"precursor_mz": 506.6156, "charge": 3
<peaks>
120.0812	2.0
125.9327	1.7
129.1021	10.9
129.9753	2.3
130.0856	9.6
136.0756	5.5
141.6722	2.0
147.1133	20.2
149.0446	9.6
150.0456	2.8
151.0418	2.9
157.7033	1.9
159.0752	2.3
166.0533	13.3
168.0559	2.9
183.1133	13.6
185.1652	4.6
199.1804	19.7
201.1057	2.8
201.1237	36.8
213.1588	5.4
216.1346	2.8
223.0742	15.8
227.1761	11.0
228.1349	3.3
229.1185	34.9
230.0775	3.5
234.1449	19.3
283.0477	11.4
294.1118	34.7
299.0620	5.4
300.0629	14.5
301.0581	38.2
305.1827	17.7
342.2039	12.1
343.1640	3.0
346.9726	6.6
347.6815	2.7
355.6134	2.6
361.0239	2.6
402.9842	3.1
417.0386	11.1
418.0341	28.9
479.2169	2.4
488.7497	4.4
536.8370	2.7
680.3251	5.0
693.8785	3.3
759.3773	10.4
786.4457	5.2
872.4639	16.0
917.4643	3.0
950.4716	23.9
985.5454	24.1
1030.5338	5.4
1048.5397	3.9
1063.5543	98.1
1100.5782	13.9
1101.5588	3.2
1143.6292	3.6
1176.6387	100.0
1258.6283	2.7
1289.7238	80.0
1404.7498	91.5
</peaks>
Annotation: y1-H2O at 129.1021, y1-NH3 at 130.0856, imm. Y at 136.0756, y1 at 147.1133, int. AS at 159.0752, int. IL-CO at 199.1804, a2 at 201.1237, y2-H2O at 216.1346, int. IL at 227.1761, int. LN at 228.1349, b2 at 229.1185, y2 at 234.1449, y3 at 305.1827, b3 at 342.2039, y6 at 680.3251, y12-H2O++ at 693.8785, y8 at 950.4716, y9 at 1063.5543, y10 at 1176.6387, y11 at 1289.7238, y12 at 1404.7498
Rank 1: LDILLNRPYDASK - secure
Formula: C68H112N18O21
Theoretical neutral mass: 1516.8249 Da
Precursor mass error: +0.0 ppm
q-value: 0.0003
Observed mass: 1516.825 Da

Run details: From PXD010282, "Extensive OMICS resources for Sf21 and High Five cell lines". Species listed for the study: Spodoptera frugiperda and Trichoplusia ni. Proteolysis was carried out with trypsin. Peaks come from MaxQuant's processed lists, in which most multiply charged fragments are given as 1+.